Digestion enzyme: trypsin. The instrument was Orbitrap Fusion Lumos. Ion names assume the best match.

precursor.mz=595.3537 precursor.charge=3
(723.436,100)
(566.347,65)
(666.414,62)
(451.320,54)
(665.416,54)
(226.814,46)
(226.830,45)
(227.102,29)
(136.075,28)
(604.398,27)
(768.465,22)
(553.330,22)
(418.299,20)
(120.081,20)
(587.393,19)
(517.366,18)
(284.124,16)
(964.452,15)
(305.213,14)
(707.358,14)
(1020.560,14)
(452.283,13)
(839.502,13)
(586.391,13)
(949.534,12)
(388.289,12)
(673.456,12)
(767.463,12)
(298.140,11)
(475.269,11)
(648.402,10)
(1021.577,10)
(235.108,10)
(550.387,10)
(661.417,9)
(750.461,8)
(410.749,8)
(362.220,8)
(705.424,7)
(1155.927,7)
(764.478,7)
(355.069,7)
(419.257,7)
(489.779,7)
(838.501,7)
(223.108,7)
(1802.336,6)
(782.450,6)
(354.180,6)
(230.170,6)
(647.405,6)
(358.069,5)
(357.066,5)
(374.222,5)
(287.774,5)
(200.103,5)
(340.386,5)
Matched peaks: 723.436 is b(4) | 566.347 is y(2) | 666.414 is b(3) | 451.320 is y(1) | 665.416 is y(3) | 227.102 is int PE | 553.330 is b(2) | 120.081 is immonium F | 284.124 is int GPE | 305.213 is cleaved tag | 1020.560 is b(7) | 452.283 is b(1) | 949.534 is b(6) | 298.140 is int PEA | 648.402 is b(3)-H2O | 705.424 is b(4)-H2O | 764.478 is y(4) | 647.405 is y(3)-H2O
Proposed peptide: [+304.2071]-FTLGPEAVVDK[+304.2071] - 99%
Modified residues: a TMTpro tag on the N-terminus and a TMTpro tag on K11
Precursor error: +0.9 ppm
Intensity explained: 52%
Bonds covered: 9 of 10
Observed mass: 1783.039 Da
Order not shown by the fragments: P5-E6